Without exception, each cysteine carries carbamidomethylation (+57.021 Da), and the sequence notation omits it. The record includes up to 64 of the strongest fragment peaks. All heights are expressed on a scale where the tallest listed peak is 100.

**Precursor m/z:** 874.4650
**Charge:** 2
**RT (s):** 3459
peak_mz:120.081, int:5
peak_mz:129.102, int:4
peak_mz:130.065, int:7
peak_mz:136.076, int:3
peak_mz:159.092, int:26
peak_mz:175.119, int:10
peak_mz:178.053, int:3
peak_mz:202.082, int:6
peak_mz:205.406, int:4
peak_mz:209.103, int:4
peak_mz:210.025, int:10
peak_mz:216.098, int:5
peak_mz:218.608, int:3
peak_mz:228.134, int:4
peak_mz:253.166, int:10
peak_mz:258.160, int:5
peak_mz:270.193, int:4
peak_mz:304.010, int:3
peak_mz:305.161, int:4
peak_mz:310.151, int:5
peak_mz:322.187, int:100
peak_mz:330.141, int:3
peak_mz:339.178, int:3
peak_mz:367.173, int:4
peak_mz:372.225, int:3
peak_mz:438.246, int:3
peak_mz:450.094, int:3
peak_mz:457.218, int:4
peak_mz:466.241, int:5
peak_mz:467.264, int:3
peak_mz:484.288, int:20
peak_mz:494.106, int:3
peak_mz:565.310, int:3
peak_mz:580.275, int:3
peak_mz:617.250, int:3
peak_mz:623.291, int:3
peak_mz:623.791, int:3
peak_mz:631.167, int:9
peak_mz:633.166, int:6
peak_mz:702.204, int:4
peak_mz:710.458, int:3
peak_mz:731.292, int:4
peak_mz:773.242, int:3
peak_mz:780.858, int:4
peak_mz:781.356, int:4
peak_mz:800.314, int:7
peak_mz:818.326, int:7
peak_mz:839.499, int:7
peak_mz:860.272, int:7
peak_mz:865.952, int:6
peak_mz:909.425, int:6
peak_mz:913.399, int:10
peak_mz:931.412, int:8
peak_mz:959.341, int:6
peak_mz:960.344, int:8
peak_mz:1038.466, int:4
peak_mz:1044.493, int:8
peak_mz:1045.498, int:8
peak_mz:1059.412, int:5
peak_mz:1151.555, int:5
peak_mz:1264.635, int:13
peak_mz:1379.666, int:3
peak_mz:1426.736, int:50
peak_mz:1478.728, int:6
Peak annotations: {"y1+": 175.119, "y2+": 322.187, "y7+": 909.425, "y8+": 1038.466, "y9+": 1151.555, "y10+": 1264.635, "y11+": 1379.666, "y12+": 1478.728, "b2+": 270.193, "b4+": 484.288, "b6+": 710.458, "b7+": 839.499, "b12+": 1426.736, "y2-NH3+": 305.161, "b2-NH3+": 253.166, "b4-NH3+": 467.264, "p-NH3++": 865.952, "int(QV)": 228.134, "Imm-F": 120.081}
Proposed peptide: IRVDIIENQVMDFR
Confidence in the match: 99%
Alternative assignments: none
PTMs: none
Calculated monoisotopic mass: 1746.9087 Da
Precursor mass error: +3.9 ppm
Bond coverage: 8 of 13
Source protein: Glutathione S-transferase Mu 3 (GSTM3, P21266)
Location: 99-112
Observed mass: 1746.915 Da

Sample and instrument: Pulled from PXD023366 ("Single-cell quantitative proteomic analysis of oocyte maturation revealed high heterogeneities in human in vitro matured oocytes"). The sample analysed here came from Homo sapiens. Conditions of this sample: material: oocyte (single cell); time: germinal vesicle stage; treatment: none (immature). Digestion was done with trypsin. Instrument = Q Exactive HF; fragmentation = HCD.